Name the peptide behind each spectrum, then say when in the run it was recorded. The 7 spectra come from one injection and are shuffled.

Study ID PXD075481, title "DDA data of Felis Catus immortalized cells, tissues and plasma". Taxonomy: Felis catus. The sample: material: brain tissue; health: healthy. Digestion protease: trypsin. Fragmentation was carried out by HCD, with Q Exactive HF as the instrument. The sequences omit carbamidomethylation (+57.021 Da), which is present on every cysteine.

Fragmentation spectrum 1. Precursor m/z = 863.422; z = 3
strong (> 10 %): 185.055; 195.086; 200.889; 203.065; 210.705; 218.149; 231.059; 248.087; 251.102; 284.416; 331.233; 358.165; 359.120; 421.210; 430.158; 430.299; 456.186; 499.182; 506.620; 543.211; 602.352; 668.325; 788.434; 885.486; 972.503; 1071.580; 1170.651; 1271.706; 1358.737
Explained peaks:
- int(GH), 195.086
- a2, 203.065
- y2, 218.149
- b2, 231.059
- int(SY), 251.102
- y3, 331.233
- b3, 359.120
- int(ASYV), 421.210
- b4, 430.158
- y4, 430.299
- int(PWGD), 456.186
- b5-H2O, 499.182
- y6, 602.352
- y7, 788.434
- y8, 885.486
- y9, 972.503
- y10, 1071.580
- y11, 1170.651
- y12, 1271.706
- y13, 1358.737
ID: DDQASYVAWGHSTVVSPWGDVLAK - 0.99
Elution time: 103.9 minutes

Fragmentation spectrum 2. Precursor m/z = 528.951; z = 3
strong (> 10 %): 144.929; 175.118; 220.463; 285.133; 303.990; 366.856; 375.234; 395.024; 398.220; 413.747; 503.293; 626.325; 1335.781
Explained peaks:
- y1, 175.118
- b2, 285.133
- y3, 375.234
- b3, 398.220
- y4, 503.293
- b5, 626.325
ID: FHLLDIDDLQSIR - 0.99
Elution time: 98.2 minutes

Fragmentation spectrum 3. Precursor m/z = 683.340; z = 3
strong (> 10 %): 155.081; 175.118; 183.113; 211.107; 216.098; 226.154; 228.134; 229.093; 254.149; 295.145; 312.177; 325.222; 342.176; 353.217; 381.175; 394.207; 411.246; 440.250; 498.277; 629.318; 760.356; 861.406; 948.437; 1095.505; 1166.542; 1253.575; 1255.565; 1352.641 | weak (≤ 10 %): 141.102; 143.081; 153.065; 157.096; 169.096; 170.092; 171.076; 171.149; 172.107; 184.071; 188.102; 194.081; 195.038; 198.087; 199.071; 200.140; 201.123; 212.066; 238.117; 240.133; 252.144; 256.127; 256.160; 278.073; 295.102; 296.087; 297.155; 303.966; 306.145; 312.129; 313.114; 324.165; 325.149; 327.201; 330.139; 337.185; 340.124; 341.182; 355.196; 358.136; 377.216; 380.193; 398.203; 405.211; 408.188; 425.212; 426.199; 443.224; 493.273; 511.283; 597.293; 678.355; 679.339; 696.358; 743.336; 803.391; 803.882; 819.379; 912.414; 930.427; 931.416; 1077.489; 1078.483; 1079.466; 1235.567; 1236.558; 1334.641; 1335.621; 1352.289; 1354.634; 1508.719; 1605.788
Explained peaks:
- int(PG), 155.081
- int(GV), 157.096
- y1, 175.118
- int(NT-CO), 188.102
- int(NT-H2O), 198.087
- a2, 200.140
- b2-NH3, 211.107
- int(NT), 216.098
- b2, 228.134
- int(NN), 229.093
- int(TPG-H2O), 238.117
- int(PGV), 254.149
- int(TPG), 256.127
- int(SAF), 306.145
- int(NNT-H2O), 312.129
- y2, 312.177
- b3-H2O, 324.165
- b3-NH3, 325.149
- int(NNT), 330.139
- b3, 342.176
- int(PGVV), 353.217
- int(TPGV), 355.196
- int(VSAF), 405.211
- y3, 411.246
- b4-H2O, 425.212
- b4-NH3, 426.199
- int(PGVVS), 440.250
- b4, 443.224
- y4, 498.277
- int(PGVVSA), 511.283
- b6, 597.293
- y5, 629.318
- b7-H2O, 678.355
- b7-NH3, 679.339
- y6-NH3, 743.336
- y6, 760.356
- y15 2+, 803.391
- y7, 861.406
- y8-H2O, 930.427
- y8-NH3, 931.416
- y8, 948.437
- y9-H2O, 1077.489
- y9-NH3, 1078.483
- y9, 1095.505
- y10, 1166.542
- y11-H2O, 1235.567
- y11, 1253.575
- y12-H2O, 1334.641
- y12-NH3, 1335.621
- y12, 1352.641
- y14, 1508.719
- y15, 1605.788
ID: LNNTPGVVSAFSTMMSVHR - 0.99
Elution time: 96.7 minutes

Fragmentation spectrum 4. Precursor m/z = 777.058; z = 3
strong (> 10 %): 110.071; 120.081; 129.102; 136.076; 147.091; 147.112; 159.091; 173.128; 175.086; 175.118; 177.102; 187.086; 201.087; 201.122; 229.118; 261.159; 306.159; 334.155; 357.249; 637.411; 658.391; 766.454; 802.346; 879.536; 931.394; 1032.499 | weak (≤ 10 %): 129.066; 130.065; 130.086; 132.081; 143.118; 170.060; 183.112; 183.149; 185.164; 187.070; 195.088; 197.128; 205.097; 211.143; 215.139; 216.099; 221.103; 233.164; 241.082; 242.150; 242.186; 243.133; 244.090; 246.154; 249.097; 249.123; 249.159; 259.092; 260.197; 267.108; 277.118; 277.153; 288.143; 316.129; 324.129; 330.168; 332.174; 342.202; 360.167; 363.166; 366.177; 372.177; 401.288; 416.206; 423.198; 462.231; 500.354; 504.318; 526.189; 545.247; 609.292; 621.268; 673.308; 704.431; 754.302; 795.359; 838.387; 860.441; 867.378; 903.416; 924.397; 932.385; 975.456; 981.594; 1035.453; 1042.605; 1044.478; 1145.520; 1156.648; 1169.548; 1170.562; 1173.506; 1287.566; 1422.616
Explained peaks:
- immonium H, 110.071
- immonium Y, 136.076
- y1, 175.118
- int(EHV), 366.177
- int(EEL), 372.177
- y3, 401.288
- b3, 416.206
- y4, 500.354
- b4, 545.247
- y5, 637.411
- b5, 673.308
- y6, 766.454
- b6, 802.346
- y7, 879.536
- b7, 931.394
- y8, 1042.605
- b8, 1044.478
- a9, 1145.520
- y9, 1156.648
- b9, 1173.506
- b10, 1287.566
ID: RMQEQEELENYIEHVLLR - 0.99
Elution time: 124.6 minutes

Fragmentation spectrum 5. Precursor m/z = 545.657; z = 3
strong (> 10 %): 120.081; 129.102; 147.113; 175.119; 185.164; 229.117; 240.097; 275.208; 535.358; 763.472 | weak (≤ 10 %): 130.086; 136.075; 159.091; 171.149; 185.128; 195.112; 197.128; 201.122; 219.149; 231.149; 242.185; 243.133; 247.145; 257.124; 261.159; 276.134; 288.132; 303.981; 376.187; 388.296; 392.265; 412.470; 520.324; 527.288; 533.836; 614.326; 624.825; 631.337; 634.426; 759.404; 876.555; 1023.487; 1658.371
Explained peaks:
- immonium F, 120.081
- y1-H2O, 129.102
- y1-NH3, 130.086
- y1, 147.113
- y2, 275.208
- int(EVF), 376.187
- y3, 388.296
- y4, 535.358
- b5-NH3, 614.326
- y5, 634.426
- b6, 759.404
- y6, 763.472
- y7, 876.555
ID: KVFQQQLEVFLKK - 0.99
Elution time: 70.3 minutes

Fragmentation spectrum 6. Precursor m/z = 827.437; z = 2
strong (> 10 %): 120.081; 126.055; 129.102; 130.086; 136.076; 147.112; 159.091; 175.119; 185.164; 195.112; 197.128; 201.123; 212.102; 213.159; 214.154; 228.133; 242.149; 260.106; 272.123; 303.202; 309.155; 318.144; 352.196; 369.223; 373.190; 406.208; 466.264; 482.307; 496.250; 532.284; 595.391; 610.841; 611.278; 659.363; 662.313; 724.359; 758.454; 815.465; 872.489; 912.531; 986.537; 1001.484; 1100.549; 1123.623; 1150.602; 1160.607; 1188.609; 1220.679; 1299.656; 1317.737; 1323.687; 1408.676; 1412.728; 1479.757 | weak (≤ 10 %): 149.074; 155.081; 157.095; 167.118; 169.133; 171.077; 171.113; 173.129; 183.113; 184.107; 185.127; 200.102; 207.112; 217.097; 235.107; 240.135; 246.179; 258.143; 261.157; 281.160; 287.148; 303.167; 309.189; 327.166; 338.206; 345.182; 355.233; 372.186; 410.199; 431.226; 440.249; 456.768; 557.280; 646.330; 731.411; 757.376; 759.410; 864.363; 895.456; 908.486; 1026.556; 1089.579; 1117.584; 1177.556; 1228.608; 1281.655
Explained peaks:
- immonium F, 120.081
- y1-H2O, 129.102
- y1-NH3, 130.086
- immonium Y, 136.076
- y1, 147.112
- y2, 246.179
- b2-NH3, 287.148
- y3, 303.202
- y4, 466.264
- b4, 532.284
- b5, 646.330
- a6, 731.411
- b6, 759.410
- b7, 872.489
- y8, 895.456
- b8, 986.537
- a9, 1089.579
- b9-NH3, 1100.549
- b9, 1117.584
- b10, 1188.609
- b12, 1408.676
ID: FRLDNLLNMAYGVK - 0.99
Likely interfering peptide: FSTSGLSISGLNPPPNPGYLLPPR/3 at m/z 827.78, with y1 175.119, b2 235.107, y3 369.223, y4 482.307, y5 595.391, y6 758.454, y10 1123.623
Elution time: 108.6 minutes

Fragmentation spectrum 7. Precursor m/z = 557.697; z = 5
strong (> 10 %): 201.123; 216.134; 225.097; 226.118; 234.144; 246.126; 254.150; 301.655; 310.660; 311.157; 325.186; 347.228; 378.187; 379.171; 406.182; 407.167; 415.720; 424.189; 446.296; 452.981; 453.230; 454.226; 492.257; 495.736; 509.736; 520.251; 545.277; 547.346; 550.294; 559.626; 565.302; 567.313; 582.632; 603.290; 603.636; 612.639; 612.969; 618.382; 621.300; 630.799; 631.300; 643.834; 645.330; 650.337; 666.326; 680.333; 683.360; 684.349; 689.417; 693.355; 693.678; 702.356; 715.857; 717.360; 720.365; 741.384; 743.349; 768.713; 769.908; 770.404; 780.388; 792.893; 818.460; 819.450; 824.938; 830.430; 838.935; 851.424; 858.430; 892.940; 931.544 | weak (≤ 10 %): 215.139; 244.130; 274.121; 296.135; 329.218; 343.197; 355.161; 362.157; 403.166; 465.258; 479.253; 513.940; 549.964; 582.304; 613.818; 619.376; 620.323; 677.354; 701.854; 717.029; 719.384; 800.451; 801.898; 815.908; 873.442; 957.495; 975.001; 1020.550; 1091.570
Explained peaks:
- int(TV), 201.123
- y4-NH3 2+, 215.139
- y2-H2O, 216.134
- int(SH), 225.097
- int(AAT-H2O), 226.118
- y2, 234.144
- int(AAT), 244.130
- int(CL-CO), 246.126
- int(PVG), 254.150
- int(CL), 274.121
- int(GTH), 296.135
- b6-H2O 2+, 310.660
- y3-H2O, 329.218
- int(AATV), 343.197
- y3, 347.228
- int(CLE), 403.166
- b4-H2O, 406.182
- b4-NH3, 407.167
- b4, 424.189
- y4, 446.296
- b5-NH3, 520.251
- y5, 547.346
- b16 3+, 565.302
- y6, 618.382
- b6-NH3, 621.300
- b12-NH3 2+, 643.834
- y18 3+, 650.337
- y19 3+, 683.360
- y13-NH3 2+, 684.349
- y7, 689.417
- b7-H2O, 719.384
- b7-NH3, 720.365
- y14 2+, 741.384
- b15-H2O 2+, 769.908
- b15-NH3 2+, 770.404
- b22 3+, 780.388
- y8-H2O, 800.451
- y8, 818.460
- b16-NH3 2+, 838.935
- y9, 931.544
- y18 2+, 975.001
- y10, 1091.570
ID: QGTHITVVSHSRPVGHCLEAATVLSK - 0.99
Elution time: 45.4 minutes